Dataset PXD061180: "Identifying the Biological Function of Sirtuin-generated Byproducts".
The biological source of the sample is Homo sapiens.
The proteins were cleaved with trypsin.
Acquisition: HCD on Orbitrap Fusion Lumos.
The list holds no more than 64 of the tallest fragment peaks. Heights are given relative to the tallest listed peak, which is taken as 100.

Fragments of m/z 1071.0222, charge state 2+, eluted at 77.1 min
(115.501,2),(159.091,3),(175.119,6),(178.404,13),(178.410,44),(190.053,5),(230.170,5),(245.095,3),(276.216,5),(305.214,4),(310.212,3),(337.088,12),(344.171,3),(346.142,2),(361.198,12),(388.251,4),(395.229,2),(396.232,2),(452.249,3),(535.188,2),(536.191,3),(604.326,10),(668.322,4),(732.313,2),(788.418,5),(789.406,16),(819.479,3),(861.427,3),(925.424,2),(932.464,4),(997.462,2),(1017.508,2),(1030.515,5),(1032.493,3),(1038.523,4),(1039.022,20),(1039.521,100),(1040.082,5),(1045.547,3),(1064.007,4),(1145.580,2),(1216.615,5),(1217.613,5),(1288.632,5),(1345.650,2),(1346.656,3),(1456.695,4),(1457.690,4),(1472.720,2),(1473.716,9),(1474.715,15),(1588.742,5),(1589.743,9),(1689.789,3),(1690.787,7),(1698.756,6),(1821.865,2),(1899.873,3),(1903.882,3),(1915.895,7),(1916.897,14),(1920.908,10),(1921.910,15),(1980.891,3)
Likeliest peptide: (tmtpro)-M(ox)TDQEAIQDLWQ(deam)WR
Match confidence: leaning
Could also be: (tmtpro)-M(ox)TDQEAIQ(deam)DLWQWR, doubtful
The doubt is over which residue is modified.
Protein match: Nucleophosmin (NPM1, P06748)
Position in protein: 278-291
Species: Homo sapiens
Precursor neutral mass: 2140.030 Da
Interpreted peaks (best match):
(115.501,2) = ?,(159.091,3) = immonium W,(175.119,6) = y1,(178.404,13) = ?,(178.410,44) = ?,(190.053,5) = ?,(230.170,5) = ?,(245.095,3) = ?,(276.216,5) = ?,(305.214,4) = tag ion,(310.212,3) = ?,(337.088,12) = ?,(344.171,3) = y2-NH3,(346.142,2) = ?,(361.198,12) = y2,(388.251,4) = ?,(395.229,2) = ?,(396.232,2) = ?,(452.249,3) = b1,(535.188,2) = ?,(536.191,3) = ?,(604.326,10) = b3-CH4SO,(668.322,4) = b3,(732.313,2) = ?,(788.418,5) = ?,(789.406,16) = y5,(819.479,3) = ?,(861.427,3) = b5-CH4SO,(925.424,2) = b5,(932.464,4) = b6-CH4SO,(997.462,2) = ?,(1017.508,2) = ?,(1030.515,5) = ?,(1032.493,3) = y7,(1038.523,4) = ?,(1039.022,20) = precursor-CH4SO 2+,(1039.521,100) = ?,(1040.082,5) = ?,(1045.547,3) = b7-CH4SO,(1064.007,4) = ?,(1145.580,2) = y8,(1216.615,5) = y9,(1217.613,5) = y9 M+1,(1288.632,5) = b9-CH4SO,(1345.650,2) = y10,(1346.656,3) = y10 M+1,(1456.695,4) = y11-NH3,(1457.690,4) = y11-NH3 M+1,(1472.720,2) = ?,(1473.716,9) = y11,(1474.715,15) = y11 M+1,(1588.742,5) = y12,(1589.743,9) = ?,(1689.789,3) = y13,(1690.787,7) = ?,(1698.756,6) = ?,(1821.865,2) = ?,(1899.873,3) = ?,(1903.882,3) = ?,(1915.895,7) = ?,(1916.897,14) = ?,(1920.908,10) = ?,(1921.910,15) = ?,(1980.891,3) = ?